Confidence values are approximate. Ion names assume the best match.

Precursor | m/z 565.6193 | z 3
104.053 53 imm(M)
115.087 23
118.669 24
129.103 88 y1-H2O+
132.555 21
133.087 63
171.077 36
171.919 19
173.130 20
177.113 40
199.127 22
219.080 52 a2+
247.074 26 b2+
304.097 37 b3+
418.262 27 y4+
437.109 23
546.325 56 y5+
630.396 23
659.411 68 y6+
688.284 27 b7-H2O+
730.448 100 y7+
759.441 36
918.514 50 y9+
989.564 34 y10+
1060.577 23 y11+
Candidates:
- DMGMTVAAGMAIQVTAK (99%)
Mods: none
Error: +9.4 ppm
Explained intensity: 65%
Bond coverage: 9 of 16
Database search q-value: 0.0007
From protein: Elongation factor 1-alpha (tuf, Q6LXI1)
Residues: 410-426
Measured neutral mass: 1693.836 Da

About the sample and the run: Species listed for the study: Nitratidesulfovibrio vulgaris str. Hildenborough and Methanococcus maripaludis S2. Sample conditions: treatment: monoculture; material: whole cells; medium: CCMA medium, anaerobic, 37 °C; time: stationary phase. Protease: trypsin. Instrument used: Orbitrap Exploris 480. Fragmentation used: HCD.